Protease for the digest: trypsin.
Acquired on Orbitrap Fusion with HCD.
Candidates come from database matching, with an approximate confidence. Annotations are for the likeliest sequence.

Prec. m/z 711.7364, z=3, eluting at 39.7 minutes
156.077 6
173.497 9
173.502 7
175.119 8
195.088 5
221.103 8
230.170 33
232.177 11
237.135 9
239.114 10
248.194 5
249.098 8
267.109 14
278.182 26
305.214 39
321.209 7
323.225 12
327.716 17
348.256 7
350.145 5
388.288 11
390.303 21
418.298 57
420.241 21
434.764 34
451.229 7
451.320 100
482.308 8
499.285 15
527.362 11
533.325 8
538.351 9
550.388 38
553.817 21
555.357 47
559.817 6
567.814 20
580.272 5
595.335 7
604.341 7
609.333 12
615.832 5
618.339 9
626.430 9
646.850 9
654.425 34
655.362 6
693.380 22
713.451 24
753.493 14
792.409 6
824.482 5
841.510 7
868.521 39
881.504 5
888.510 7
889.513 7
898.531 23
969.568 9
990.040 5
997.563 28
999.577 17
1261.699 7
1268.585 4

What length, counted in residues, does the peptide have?
13 residues long.

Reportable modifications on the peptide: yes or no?
Yes, the following: a TMTpro tag on the N-terminus and a TMTpro tag on K13.

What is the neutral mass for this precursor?
2132.187 Da, from (m/z − 1.00728) × 3.

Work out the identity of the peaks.
221.103 = int(HT-H2O); 237.135 = int(HV); 239.114 = int(HT); 249.098 = int(EH-H2O); 267.109 = int(EH); 278.182 = b2(2+); 305.214 = tag ion; 327.716 = b3(2+); 390.303 = a1; 418.298 = b1; 434.764 = b5(2+); 451.229 = int(HVVD); 451.320 = y1; 499.285 = b6(2+); 527.362 = a2; 550.388 = y2; 555.357 = b2; 559.817 = y7-H2O(2+); 567.814 = b7(2+); 609.333 = b8-H2O(2+); 618.339 = b8(2+); 626.430 = a3; 646.850 = b9(2+); 654.425 = b3; 713.451 = y3; 753.493 = b4; 792.409 = b11(2+); 824.482 = y4-NH3; 841.510 = y4; 868.521 = b5; 881.504 = y5-NH3; 898.531 = y5; 969.568 = a6; 997.563 = b6; 999.577 = y6

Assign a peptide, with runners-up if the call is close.
[TMTpro]-IHVVDEHTGQYVK[TMTpro] (99%)

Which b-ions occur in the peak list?
b1, b2, b3, b4, b5, b6, b7, b8, b9 and b11.

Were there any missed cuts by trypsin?
No site was missed.

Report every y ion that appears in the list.
y1, y2, y3, y4, y5 and y6.